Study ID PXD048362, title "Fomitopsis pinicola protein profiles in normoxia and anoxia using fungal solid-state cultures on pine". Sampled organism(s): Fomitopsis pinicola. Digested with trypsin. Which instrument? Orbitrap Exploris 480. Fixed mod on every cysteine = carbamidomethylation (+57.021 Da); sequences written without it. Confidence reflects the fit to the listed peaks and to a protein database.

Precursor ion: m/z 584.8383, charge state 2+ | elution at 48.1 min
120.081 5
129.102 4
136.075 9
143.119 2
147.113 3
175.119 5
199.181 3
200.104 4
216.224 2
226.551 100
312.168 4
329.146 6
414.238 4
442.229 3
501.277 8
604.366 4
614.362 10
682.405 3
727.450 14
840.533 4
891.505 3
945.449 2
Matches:
* AGAEIIIATPGR 99%
Modifications: none
Formula: C51H89N15O16
Theoretical neutral mass: 1167.6612 Da
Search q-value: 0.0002
Protein match: RNA helicase (FOMPIDRAFT_1039355, S8EM69)
Protein positions: 297-308
Neutral mass: 1167.662 Da
Interpreted peaks:
- y1+, 175.119
- y5+, 501.277
- y6+, 614.362
- y7+, 727.450
- y8+, 840.533
- b3+, 200.104
- b4+, 329.146
- b5+, 442.229
- y3-NH3+, 312.168
- a5+, 414.238